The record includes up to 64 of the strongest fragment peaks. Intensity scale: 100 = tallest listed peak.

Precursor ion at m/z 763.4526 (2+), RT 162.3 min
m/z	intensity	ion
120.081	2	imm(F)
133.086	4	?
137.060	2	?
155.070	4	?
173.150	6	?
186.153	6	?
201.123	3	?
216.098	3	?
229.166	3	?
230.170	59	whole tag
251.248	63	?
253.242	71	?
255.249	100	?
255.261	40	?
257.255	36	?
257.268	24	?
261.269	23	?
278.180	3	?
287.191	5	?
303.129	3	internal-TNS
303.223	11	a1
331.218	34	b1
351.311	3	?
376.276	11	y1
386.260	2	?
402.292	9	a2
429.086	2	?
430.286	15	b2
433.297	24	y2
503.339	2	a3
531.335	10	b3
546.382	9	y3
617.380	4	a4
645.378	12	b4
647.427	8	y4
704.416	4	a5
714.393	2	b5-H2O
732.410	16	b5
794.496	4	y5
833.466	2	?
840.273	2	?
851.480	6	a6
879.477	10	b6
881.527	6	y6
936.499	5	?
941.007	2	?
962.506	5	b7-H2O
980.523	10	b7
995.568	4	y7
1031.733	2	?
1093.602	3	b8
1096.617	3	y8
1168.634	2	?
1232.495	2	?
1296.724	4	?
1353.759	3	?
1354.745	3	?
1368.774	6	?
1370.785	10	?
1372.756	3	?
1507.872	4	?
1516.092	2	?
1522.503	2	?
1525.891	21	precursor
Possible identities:
1. [TMT6plex]-TVTNSFTIGK[TMT6plex]	very strong, 99%
Monoisotopic mass: 1524.8917 Da | Explained intensity: 40% | Backbone bonds with an ion: 9 of 9 | Source protein: Fatty acid-binding protein, liver-type (A0A3Q2GN34) | Protein positions: 58-67 | Order not shown by the fragments: none

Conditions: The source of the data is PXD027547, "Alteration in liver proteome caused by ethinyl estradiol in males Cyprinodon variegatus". The sample was taken from Cyprinodon variegatus. Conditions of this sample: run type: fraction series; material: liver; sex: male; TMT mix: 5 ethinyl estradiol 100 ng/L pools and 5 solvent control (DMSO) pools; time: 7 days exposure. The proteins had been digested by trypsin. Source instrument: LTQ Orbitrap Elite.